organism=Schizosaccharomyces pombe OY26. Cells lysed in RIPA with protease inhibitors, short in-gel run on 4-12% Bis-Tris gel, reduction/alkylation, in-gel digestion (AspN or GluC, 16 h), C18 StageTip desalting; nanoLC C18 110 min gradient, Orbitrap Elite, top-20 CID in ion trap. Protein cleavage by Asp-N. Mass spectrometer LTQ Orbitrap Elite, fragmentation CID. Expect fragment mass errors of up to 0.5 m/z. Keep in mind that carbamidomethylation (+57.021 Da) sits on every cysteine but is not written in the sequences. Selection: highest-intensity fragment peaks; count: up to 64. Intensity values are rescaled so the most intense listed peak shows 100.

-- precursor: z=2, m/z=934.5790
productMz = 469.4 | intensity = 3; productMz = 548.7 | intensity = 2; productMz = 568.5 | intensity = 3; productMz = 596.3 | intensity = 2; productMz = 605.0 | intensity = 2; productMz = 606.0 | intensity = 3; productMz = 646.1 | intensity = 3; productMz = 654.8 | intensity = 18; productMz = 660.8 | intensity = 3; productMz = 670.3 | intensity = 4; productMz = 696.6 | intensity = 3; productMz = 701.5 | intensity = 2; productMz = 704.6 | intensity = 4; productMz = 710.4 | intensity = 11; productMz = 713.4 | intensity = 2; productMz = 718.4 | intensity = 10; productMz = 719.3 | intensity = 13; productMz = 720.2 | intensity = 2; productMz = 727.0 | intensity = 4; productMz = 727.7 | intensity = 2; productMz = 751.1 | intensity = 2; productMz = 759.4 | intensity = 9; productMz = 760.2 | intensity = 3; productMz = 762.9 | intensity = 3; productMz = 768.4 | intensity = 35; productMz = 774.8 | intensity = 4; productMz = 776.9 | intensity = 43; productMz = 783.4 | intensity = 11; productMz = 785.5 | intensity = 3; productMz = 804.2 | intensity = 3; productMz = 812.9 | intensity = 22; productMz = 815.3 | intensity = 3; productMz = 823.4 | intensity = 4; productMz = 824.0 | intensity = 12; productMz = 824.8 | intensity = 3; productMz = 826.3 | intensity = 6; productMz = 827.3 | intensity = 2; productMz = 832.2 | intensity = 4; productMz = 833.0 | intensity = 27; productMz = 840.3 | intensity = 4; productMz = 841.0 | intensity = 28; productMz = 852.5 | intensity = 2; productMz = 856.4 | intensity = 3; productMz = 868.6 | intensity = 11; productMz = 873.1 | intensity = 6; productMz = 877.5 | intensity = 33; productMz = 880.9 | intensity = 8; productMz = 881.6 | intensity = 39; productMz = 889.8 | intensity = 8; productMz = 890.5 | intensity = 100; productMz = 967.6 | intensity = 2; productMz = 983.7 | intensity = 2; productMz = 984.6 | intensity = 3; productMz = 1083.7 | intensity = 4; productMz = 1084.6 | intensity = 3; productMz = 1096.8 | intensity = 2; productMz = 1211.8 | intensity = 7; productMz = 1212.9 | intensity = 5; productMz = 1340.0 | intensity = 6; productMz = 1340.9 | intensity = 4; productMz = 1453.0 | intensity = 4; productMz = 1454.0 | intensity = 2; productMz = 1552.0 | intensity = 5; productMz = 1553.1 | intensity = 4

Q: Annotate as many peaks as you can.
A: 890.5: b15^2, 776.9: b13^2, 877.5: y15^2, 841.0: b14^2, 812.9: y14^2, 1211.8: b10, 1340.0: b11, 1552.0: b13, 1212.9: b10 isotope, 1453.0: b12, 1083.7: b9, 1553.1: b13 isotope, 1340.9: b11 isotope, 984.6: b8, 1084.6: b9 isotope, 785.5: y7, 856.4: b7, 1454.0: b12 isotope, 967.6: b8-NH3

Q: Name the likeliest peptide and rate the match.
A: DEPVKMRKVKKLVKVA
Estimated probability: 99%

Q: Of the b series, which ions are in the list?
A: b7, b8, b9, b10, b11, b12, b13, b14 and b15.

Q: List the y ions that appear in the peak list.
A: y7, y14 and y15.

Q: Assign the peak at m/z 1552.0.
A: m/z 1552.0 = b13; the first 13 residues (DEPVKMRKVKKLV), charge 1+.

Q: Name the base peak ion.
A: m/z 890.5 is due to b15^2, that is, the first 15 residues (DEPVKMRKVKKLVKV), charge 2+.